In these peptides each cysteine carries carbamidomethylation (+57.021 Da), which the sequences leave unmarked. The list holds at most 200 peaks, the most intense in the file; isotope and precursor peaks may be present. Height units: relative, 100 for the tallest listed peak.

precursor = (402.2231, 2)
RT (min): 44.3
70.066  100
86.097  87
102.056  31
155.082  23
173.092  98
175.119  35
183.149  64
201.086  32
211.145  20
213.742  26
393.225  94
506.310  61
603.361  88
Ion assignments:
175.119: y1 +R
393.225: y3 +FA
506.310: y4 +L
603.361: y5 +P
201.086: b2 +AE
173.092: a2
183.149: int PL-CO
211.145: int PL
70.066: immonium P
86.097: immonium L/I
102.056: immonium E
Suggested sequence: AEPLFAR, 95%
Calculated mass: 802.4337 Da
Mass error: -2.6 ppm
Bond coverage: 4 of 6
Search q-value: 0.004
Measured neutral mass: 802.432 Da
Order not fixed by the main ion series: A1-E2, F5-A6

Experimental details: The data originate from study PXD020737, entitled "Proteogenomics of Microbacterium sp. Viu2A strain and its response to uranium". The biological source of the sample is Microbacterium sp. Sample conditions: strain: Viu2A. The digestion used trypsin. The mass spectrometer used for acquisition was Q Exactive HF.